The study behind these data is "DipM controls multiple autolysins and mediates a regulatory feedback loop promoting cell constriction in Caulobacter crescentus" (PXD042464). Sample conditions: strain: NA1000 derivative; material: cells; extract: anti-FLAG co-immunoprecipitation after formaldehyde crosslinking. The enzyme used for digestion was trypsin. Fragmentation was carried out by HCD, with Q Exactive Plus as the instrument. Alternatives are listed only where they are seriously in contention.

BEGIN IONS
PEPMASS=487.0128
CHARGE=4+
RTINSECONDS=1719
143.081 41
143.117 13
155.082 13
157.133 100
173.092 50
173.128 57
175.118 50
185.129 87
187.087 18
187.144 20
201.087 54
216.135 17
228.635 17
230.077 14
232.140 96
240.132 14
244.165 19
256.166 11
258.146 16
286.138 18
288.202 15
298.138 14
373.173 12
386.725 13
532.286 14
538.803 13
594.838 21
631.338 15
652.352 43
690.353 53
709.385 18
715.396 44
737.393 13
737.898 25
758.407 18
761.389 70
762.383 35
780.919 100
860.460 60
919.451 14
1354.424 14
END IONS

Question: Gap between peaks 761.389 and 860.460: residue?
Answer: With a residue mass of 99.068, valine (V) matches the gap of 99.071.

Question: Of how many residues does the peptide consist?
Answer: 20 residues.

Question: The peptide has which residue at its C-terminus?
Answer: R, that is, arginine.

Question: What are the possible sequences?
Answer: IAAESGLDLSKVAGTGKDGR 99%

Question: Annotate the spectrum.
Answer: 175.118 = y1; 232.140 = y2; 532.286 = y5; 690.353 = y7; 761.389 = y8; 860.460 = y9; 594.838 = y12^2; 652.352 = y13^2; 737.393 = y15^2; 780.919 = y16^2; 185.129 = b2; 256.166 = b3; 157.133 = a2; 143.081 = internal-AA; 173.092 = internal-AE-CO; 201.087 = internal-AE; 216.135 = internal-SK; 258.146 = internal-SGL; 286.138 = internal-GLD; 373.173 = internal-SGLD

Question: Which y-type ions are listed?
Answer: y1, y2, y5, y7, y8, y9, y12, y13, y15 and y16.